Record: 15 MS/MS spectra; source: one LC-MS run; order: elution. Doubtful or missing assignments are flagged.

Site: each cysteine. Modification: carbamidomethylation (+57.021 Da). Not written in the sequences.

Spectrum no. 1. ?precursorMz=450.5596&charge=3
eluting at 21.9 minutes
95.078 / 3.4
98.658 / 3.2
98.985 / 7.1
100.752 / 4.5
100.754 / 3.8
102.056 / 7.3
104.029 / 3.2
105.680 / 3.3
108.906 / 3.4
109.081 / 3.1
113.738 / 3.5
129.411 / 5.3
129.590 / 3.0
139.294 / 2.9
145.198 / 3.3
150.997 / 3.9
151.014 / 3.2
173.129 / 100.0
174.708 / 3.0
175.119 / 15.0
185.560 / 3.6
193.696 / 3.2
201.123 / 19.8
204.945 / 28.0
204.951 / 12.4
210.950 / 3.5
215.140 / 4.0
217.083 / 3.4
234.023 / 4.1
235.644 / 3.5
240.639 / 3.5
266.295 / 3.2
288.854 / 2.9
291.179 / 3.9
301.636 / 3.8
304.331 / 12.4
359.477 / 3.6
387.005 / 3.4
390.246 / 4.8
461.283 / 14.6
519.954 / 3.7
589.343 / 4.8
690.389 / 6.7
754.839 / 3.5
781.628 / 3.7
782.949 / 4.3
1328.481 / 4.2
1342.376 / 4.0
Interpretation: SLENSETQASKR (0.90)
Share of listed intensity explained: 49%
Annotated peaks:
102.056: imm(E)
173.129: a2
175.119: y1
201.123: b2
217.083: int SE
390.246: y3
461.283: y4
589.343: y5
690.389: y6

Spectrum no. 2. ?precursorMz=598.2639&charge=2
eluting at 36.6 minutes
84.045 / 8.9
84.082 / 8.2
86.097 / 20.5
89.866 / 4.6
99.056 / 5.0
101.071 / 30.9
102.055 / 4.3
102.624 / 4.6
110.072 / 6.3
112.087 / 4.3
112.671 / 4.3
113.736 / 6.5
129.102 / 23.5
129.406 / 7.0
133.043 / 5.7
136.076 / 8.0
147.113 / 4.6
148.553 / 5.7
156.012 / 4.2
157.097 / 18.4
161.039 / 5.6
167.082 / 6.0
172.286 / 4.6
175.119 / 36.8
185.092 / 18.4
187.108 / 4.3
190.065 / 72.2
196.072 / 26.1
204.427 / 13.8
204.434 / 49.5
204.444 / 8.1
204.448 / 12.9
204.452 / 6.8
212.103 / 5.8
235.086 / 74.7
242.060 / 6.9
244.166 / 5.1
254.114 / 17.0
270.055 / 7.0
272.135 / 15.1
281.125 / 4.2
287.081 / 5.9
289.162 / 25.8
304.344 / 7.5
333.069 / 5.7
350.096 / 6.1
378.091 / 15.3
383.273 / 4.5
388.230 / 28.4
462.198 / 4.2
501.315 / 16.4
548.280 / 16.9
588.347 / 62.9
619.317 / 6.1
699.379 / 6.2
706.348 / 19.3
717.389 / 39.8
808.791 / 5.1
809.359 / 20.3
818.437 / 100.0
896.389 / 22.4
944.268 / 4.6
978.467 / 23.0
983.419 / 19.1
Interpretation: no reliable match

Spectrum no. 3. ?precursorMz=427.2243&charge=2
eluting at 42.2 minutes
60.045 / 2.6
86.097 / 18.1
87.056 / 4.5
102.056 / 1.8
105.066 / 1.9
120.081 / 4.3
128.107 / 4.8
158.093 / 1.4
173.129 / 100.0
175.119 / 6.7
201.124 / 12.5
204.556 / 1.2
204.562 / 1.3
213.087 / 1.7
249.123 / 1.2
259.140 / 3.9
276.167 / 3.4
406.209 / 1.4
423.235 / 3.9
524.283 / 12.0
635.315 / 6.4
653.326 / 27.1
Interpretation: SIETFTR (0.90)
Share of listed intensity explained: 93%
Annotated peaks:
60.045: a1
86.097: imm(L/I)
102.056: imm(E)
120.081: imm(F)
158.093: y1-NH3
173.129: a2
175.119: y1
201.124: b2
249.123: int TF
259.140: y2-NH3
276.167: y2
406.209: y3-NH3
423.235: y3
524.283: y4
635.315: y5-H2O
653.326: y5

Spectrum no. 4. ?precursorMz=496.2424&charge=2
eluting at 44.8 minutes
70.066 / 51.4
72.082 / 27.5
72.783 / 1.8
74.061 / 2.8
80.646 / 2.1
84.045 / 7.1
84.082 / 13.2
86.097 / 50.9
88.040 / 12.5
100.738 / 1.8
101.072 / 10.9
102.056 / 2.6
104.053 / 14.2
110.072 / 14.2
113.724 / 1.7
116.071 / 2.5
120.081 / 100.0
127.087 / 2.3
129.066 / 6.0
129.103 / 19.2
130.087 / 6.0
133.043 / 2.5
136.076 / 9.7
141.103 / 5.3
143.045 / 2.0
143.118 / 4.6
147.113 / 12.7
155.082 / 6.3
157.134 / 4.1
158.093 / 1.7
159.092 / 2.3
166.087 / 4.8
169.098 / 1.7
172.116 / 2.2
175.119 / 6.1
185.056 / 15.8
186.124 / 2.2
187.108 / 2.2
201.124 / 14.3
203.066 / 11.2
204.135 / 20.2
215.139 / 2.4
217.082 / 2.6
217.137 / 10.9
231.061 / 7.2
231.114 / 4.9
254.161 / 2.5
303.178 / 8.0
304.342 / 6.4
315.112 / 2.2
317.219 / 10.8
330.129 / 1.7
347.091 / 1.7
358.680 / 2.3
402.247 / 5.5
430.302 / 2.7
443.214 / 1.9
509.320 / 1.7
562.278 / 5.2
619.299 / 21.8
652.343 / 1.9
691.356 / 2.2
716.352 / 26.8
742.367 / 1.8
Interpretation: GAFPGCVGAR (0.95)
Share of listed intensity explained: 46%
Annotated peaks:
70.066: imm(P)
72.082: imm(V)
101.072: a2
120.081: imm(F)
127.087: int PG-CO
129.066: b2
133.043: imm(C(cam))
155.082: int PG
158.093: y1-NH3
175.119: y1
303.178: y3
315.112: int PGC
358.680: y7^2
402.247: y4
562.278: y5
619.299: y6
716.352: y7

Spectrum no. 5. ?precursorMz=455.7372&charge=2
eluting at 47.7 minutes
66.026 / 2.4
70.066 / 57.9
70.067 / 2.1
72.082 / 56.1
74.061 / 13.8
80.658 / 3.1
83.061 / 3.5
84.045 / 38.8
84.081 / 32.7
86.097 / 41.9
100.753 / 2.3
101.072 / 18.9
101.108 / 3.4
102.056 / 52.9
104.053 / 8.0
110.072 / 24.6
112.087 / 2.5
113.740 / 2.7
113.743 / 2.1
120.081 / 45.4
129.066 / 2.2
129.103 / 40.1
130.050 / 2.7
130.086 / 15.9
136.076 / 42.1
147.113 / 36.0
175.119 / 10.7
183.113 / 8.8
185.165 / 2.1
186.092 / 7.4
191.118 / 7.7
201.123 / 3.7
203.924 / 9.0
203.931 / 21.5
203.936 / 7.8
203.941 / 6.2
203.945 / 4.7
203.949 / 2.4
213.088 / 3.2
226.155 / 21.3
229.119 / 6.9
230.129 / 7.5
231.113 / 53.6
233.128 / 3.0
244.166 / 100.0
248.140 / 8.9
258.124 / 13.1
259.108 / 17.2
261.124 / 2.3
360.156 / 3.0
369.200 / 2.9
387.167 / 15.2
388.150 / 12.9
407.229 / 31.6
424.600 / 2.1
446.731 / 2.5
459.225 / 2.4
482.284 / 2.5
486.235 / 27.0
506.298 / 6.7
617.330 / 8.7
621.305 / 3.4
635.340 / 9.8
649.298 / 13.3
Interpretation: QFEVYPK (0.95)
Share of listed intensity explained: 72%
Annotated peaks:
70.066: imm(P)
72.082: imm(V)
84.045: imm(E-H2O)
84.081: imm(K-NH3)
101.072: a1
101.108: imm(K)
102.056: imm(E)
120.081: imm(F)
129.103: y1-H2O
130.086: y1-NH3
136.076: imm(Y)
147.113: y1
201.123: int EV-CO
226.155: y2-H2O
229.119: int EV
233.128: int YP-CO
244.166: y2
248.140: a2
258.124: b2-H2O
259.108: b2-NH3
261.124: int YP
387.167: b3-H2O
388.150: b3-NH3
407.229: y3
446.731: parent-H2O^2
486.235: b4-H2O
506.298: y4
617.330: y5-H2O
635.340: y5
649.298: b5-H2O

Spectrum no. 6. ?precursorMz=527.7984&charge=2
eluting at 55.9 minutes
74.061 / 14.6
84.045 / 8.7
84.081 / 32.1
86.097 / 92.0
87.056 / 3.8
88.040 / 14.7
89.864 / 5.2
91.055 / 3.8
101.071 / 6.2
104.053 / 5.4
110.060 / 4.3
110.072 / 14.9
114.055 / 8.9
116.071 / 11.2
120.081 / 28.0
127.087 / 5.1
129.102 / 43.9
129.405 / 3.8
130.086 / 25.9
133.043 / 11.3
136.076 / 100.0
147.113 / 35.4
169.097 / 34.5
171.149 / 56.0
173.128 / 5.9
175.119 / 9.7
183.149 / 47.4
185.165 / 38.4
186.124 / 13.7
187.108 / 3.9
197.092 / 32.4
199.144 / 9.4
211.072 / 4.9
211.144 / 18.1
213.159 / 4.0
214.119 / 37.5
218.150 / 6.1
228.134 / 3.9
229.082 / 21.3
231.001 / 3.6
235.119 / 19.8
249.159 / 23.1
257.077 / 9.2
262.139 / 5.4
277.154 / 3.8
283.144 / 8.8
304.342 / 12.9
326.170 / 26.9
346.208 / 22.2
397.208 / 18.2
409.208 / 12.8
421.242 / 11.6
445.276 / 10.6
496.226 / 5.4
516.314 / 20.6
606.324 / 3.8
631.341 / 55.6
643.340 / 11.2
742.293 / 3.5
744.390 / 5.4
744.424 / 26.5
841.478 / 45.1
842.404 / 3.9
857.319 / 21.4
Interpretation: VNIPADLNAK (0.60) / VNPIADLNAK (0.10) / anything else (0.30)
Annotated peaks for the first candidate:
84.081: imm(K-NH3)
86.097: imm(L/I)
87.056: imm(N)
88.040: imm(D)
129.102: y1-H2O
130.086: y1-NH3
147.113: y1
186.124: a2
197.092: b2-NH3
214.119: b2
218.150: y2
397.208: int IPAD
421.242: y8^2
445.276: y4
631.341: y6
841.478: y8

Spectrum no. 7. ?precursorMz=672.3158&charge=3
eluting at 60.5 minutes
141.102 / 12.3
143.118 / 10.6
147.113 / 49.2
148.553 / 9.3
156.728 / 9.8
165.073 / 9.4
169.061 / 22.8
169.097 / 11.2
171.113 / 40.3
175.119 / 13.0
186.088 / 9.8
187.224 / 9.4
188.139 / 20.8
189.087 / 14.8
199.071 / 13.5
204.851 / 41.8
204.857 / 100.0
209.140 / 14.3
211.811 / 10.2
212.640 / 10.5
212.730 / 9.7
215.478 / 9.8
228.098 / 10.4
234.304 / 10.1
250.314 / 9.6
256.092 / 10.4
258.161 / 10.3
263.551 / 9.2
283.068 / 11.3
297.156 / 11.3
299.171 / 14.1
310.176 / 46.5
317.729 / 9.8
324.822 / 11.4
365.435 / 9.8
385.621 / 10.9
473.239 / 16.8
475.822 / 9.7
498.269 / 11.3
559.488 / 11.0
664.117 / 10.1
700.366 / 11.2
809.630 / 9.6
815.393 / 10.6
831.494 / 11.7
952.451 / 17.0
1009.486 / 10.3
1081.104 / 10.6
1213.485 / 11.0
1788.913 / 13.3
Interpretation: LGQSGPTM[+15.9949]FQHDLNYYK (0.99)
Share of listed intensity explained: 27%
Annotated peaks:
143.118: a2
147.113: y1
171.113: b2
299.171: b3
310.176: y2
473.239: y3
700.366: y5
815.393: y6
952.451: y7

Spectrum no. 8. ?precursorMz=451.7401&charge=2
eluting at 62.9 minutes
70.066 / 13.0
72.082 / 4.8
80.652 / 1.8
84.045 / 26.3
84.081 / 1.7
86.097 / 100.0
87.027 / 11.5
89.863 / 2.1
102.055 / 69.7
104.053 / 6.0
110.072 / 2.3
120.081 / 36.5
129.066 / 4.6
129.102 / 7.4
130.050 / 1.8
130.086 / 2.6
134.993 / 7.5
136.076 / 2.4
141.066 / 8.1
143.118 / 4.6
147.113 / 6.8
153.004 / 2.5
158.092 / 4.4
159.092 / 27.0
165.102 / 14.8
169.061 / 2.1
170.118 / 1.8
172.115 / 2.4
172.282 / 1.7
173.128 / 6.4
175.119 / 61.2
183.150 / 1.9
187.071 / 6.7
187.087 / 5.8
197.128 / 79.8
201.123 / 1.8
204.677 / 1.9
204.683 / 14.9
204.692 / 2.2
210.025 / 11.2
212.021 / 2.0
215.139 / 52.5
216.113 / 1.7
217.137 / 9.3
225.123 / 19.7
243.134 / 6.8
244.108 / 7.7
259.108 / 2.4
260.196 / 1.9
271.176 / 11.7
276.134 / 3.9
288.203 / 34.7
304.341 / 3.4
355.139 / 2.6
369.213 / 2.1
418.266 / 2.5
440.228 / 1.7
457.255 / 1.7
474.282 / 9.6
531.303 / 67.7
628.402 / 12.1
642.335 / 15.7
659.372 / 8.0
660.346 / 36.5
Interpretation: ELEGWIR (0.90)
Share of listed intensity explained: 63%
Annotated peaks:
84.045: imm(E-H2O)
86.097: imm(L/I)
102.055: a1
158.092: y1-NH3
159.092: imm(W)
169.061: int EG-H2O
175.119: y1
187.071: int EG
215.139: a2
216.113: int GW-CO
225.123: b2-H2O
243.134: b2
244.108: int GW
271.176: y2-NH3
288.203: y2
457.255: y3-NH3
474.282: y3
531.303: y4
642.335: y5-H2O
660.346: y5

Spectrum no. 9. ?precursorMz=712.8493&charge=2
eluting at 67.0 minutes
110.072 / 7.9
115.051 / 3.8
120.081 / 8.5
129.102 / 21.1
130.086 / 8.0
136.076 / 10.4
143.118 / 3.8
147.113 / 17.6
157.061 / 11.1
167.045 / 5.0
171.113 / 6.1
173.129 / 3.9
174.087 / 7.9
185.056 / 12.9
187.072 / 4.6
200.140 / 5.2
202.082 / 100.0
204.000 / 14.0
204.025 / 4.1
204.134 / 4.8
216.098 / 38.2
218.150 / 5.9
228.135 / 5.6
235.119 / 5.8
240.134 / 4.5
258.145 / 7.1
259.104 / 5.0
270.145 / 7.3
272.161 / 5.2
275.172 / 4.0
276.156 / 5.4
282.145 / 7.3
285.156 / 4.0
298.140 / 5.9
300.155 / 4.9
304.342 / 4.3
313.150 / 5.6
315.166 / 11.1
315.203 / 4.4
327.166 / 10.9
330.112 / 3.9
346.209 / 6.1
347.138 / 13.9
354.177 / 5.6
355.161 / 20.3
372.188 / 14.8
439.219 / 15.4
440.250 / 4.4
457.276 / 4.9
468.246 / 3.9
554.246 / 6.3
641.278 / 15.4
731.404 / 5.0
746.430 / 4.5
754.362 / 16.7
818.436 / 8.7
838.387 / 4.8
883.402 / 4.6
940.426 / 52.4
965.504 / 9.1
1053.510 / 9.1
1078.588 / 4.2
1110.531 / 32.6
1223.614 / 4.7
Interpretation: SNLGIGELSDYEK (0.99)
Share of listed intensity explained: 66%
Annotated peaks:
129.102: y1-H2O
130.086: y1-NH3
136.076: imm(Y)
143.118: int LG-CO
147.113: y1
171.113: int LG
174.087: a2
185.056: b2-NH3
187.072: int GE
200.140: int NL-CO
202.082: b2
228.135: int NL
258.145: y2-H2O
276.156: y2
282.145: int IGE-H2O
285.156: int NLG
298.140: b3-NH3
300.155: int IGE
315.166: b3
354.177: b4-H2O
355.161: b4-NH3
372.188: b4
439.219: y3
468.246: b5-NH3
554.246: y4
641.278: y5
754.362: y6
883.402: y7
940.426: y8
1053.510: y9
1110.531: y10
1223.614: y11

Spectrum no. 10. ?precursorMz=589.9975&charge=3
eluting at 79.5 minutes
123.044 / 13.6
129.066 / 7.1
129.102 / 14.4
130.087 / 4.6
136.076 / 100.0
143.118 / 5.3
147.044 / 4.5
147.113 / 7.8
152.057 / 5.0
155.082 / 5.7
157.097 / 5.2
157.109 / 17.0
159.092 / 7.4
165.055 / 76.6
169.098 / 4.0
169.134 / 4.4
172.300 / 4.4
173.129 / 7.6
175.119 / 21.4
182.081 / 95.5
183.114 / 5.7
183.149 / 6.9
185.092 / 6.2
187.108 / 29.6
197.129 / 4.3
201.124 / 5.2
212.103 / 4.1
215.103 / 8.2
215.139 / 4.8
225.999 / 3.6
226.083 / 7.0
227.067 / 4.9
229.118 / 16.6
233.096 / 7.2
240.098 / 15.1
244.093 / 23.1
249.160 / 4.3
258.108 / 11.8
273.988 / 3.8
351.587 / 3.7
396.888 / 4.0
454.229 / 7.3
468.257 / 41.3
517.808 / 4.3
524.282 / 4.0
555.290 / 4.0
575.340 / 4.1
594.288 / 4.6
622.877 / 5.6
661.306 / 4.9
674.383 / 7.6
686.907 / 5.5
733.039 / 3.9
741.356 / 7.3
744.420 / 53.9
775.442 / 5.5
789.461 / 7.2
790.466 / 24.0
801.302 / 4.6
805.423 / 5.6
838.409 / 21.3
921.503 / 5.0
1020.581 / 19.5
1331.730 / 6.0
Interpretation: unassigned

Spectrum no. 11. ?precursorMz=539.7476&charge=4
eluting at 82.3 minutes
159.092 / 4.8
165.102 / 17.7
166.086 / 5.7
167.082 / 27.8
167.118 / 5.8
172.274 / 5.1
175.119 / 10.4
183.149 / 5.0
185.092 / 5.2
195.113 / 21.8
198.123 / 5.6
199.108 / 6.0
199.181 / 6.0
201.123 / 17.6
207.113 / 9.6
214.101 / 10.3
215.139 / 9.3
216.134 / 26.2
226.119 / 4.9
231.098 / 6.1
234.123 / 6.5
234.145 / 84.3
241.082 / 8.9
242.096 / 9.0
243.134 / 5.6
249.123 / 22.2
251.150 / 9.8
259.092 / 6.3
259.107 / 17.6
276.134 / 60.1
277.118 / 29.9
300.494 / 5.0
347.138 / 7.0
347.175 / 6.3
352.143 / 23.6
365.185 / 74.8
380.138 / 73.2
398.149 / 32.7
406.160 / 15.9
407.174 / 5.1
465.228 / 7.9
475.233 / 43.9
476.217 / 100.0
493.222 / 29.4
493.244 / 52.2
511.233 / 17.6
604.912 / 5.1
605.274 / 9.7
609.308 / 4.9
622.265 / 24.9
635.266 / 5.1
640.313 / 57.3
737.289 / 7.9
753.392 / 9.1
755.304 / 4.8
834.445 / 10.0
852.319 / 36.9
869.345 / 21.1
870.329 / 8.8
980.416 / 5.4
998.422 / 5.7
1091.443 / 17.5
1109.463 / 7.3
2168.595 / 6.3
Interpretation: unidentified

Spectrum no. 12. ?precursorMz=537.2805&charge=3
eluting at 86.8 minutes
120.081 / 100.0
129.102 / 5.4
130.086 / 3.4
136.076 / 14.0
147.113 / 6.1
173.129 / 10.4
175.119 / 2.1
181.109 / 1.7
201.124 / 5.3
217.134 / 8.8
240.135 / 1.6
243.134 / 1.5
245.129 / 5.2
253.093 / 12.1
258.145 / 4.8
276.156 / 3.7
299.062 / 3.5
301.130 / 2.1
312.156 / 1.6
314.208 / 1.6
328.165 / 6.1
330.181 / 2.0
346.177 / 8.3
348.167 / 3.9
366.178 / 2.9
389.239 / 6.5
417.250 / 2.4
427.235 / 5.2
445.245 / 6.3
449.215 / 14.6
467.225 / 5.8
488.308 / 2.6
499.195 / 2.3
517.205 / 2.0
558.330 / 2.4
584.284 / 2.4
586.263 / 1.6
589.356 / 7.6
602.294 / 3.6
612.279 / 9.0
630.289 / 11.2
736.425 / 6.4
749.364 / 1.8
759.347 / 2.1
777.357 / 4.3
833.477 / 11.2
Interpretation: HDLTYFPFTVIEK (0.99)
Share of listed intensity explained: 91%
Annotated peaks:
120.081: imm(F)
129.102: y1-H2O
130.086: y1-NH3
136.076: imm(Y)
147.113: y1
173.129: int TV-CO
201.124: int TV
217.134: int FP-CO
243.134: int IE
245.129: int FP
253.093: b2
258.145: y2-H2O
276.156: y2
314.208: int TVI
328.165: int PFT-H2O
346.177: int PFT
348.167: b3-H2O
366.178: b3
389.239: y3
445.245: int PFTV
449.215: b4-H2O
467.225: b4
488.308: y4
558.330: int PFTVI
589.356: y5
602.294: b10-H2O^2
612.279: b5-H2O
630.289: b5
736.425: y6
749.364: a6
759.347: b6-H2O
777.357: b6
833.477: y7

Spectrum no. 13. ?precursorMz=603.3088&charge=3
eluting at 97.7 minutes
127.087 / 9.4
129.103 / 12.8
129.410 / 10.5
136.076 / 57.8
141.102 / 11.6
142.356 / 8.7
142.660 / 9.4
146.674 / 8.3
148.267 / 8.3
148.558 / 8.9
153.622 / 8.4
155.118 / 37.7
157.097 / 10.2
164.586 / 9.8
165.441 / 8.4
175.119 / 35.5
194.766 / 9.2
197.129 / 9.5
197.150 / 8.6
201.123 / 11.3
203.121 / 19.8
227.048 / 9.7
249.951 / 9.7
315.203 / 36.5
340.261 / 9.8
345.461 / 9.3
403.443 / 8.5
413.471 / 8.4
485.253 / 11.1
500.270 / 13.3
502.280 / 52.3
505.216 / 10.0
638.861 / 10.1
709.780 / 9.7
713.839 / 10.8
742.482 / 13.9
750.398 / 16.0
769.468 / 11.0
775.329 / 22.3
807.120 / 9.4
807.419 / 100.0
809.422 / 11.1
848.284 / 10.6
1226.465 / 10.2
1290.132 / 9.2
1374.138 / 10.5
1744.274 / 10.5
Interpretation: ICDSALDLIGFTPMVR (0.90)
Share of listed intensity explained: 31%
Annotated peaks:
175.119: y1
485.253: y4-NH3
502.280: y4
750.398: y6
775.329: b7
807.419: y7

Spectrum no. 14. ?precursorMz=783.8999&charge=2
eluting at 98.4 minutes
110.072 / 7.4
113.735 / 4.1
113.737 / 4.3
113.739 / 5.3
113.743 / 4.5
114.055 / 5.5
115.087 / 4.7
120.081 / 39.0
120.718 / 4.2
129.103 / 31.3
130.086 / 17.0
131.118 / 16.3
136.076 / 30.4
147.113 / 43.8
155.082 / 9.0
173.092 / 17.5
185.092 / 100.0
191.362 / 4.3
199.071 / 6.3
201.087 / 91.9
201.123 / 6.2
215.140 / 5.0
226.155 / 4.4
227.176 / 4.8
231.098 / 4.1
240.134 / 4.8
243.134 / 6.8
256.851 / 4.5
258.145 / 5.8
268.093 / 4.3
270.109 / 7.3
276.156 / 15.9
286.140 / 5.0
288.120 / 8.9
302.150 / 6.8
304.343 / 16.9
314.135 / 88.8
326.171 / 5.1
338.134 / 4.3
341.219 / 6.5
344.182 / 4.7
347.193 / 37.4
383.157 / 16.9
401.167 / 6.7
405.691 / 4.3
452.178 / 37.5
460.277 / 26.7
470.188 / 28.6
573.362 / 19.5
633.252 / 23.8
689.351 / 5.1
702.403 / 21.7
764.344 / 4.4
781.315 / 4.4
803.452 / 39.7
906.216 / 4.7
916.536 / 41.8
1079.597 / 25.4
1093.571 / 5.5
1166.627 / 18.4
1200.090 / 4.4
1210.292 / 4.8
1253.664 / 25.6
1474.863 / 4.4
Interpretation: [+42.0106]-AAESSYLTELLAEK (0.99)
Share of listed intensity explained: 78%
Annotated peaks:
114.055: b1
129.103: y1-H2O
130.086: y1-NH3
136.076: imm(Y)
147.113: y1
173.092: int AE-CO
185.092: b2
201.087: int AE
215.140: int LT
227.176: int LL
231.098: int TE
243.134: int EL
258.145: y2-H2O
270.109: int AES-H2O
276.156: y2
286.140: a3
288.120: int AES
314.135: b3
326.171: int LTE-H2O
338.134: int SSY
344.182: int LTE
347.193: y3
383.157: b4-H2O
401.167: b4
460.277: y4
470.188: b5-H2O
573.362: y5
633.252: b6-H2O
702.403: y6
764.344: b7
803.452: y7
916.536: y8
1079.597: y9
1166.627: y10
1253.664: y11

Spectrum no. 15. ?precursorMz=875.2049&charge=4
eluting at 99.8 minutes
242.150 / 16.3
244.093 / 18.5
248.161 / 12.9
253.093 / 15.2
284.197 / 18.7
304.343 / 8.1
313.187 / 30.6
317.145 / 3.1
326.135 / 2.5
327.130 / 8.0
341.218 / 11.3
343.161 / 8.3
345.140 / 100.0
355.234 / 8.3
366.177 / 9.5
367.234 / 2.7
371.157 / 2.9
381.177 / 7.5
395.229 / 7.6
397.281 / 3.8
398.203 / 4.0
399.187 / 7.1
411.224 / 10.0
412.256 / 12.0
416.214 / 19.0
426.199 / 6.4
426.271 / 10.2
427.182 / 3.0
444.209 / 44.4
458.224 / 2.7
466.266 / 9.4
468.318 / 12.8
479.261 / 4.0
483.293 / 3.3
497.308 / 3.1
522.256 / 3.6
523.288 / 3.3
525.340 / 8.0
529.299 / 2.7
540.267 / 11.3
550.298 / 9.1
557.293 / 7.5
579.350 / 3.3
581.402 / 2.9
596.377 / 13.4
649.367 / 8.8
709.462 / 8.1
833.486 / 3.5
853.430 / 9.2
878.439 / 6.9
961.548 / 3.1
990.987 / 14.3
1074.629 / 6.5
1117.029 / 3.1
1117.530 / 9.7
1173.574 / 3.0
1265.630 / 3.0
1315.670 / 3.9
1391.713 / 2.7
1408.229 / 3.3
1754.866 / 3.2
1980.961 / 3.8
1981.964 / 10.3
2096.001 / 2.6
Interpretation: TDQVIQALVALIHDPEPEHPLRGDLAEEYTK (0.90)
Share of listed intensity explained: 71%
Annotated peaks:
242.150: int IQ
244.093: int DQ
248.161: y2
253.093: int HD
284.197: int ALV
313.187: int IQA
317.145: a3
327.130: b3-H2O
341.218: int QVI
343.161: int DQV
345.140: b3
355.234: int ALVA
366.177: int IHD
397.281: int LVAL
411.224: y3
412.256: int VIQA
416.214: a4
426.199: b4-H2O
426.271: int IQAL
427.182: b4-NH3
444.209: b4
479.261: int LIHD
522.256: y4-H2O
529.299: a5
540.267: y4
557.293: b5
853.430: y7
990.987: y17^2
1117.029: y19^2
1173.574: y20^2
1265.630: y22^2
1391.713: y12
1754.866: y15
1980.961: y17
2096.001: y18

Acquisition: Protein digestion was performed with trypsin. Measured on Q Exactive.